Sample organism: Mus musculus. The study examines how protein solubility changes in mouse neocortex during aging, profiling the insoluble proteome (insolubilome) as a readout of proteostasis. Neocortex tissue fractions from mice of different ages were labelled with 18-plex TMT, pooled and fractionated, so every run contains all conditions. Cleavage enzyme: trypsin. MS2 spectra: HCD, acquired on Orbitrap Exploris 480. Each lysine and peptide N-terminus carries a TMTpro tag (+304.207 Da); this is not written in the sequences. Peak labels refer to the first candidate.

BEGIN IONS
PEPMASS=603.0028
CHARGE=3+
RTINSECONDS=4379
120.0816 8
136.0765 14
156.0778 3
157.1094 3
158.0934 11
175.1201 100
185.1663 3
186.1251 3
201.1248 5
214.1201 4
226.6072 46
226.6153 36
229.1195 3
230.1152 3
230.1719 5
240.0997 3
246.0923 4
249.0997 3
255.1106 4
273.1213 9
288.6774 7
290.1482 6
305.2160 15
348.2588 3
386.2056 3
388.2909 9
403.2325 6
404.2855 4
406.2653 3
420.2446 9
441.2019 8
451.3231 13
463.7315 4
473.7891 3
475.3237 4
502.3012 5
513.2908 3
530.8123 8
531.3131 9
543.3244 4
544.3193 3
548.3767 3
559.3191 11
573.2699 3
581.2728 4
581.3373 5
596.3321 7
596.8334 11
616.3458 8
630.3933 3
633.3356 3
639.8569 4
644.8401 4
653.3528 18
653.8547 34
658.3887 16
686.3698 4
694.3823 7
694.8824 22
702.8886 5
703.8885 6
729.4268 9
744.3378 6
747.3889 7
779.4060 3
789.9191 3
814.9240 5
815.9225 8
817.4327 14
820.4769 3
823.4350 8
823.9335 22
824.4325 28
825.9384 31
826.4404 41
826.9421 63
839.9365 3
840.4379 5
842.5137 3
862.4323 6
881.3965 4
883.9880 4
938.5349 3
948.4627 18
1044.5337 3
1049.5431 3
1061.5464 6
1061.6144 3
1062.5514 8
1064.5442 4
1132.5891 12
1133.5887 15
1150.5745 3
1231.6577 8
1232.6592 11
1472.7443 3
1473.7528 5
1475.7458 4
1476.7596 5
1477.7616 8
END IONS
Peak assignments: 175.1201 [y1 +R], 290.1482 [y2 +D], 403.2325 [y3 +I], 502.3012 [y4 +V], 616.3458 [y5 +N], 747.3889 [y6 +M], 948.4627 [y8 +SN], 1061.5464 [y9 +L], 1132.5891 [y10 +A], 1231.6577 [y11 +V], 694.3823 [y12 2+ +R], 420.2446 [b1 +D], 288.6774 [b2 2+ +R], 473.7891 [b6 2+], 530.8123 [b7 2+ +N], 596.3321 [b8 2+ +M], 653.3528 [b9 2+ +N], 702.8886 [b10 2+ +V], 157.1094 [y1-H2O], 158.0934 [y1-NH3], 273.1213 [y2-NH3], 386.2056 [y3-NH3], 559.3191 [b2-NH3], 658.3887 [b3-NH3], 729.4268 [b4-NH3], 842.5137 [b5-NH3], 644.8401 [b9-NH3 2+], 305.2160 [intact tag], 531.3131 [b7 2+ iso1], 1133.5887 [y10 iso1], 1232.6592 [y11 iso1]
Peptide matches: {"DRVALSNMNVIDR": "99%"}
PTMs: only the fixed ones
Precursor error: +6.8 ppm
Share of listed intensity explained: 37%
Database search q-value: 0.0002
From protein: Puromycin-sensitive aminopeptidase (Npepps, Q11011)
Protein positions: 210-222
Taxon: Mus musculus
Measured neutral mass: 1805.987 Da
Residues the ladder does not order: none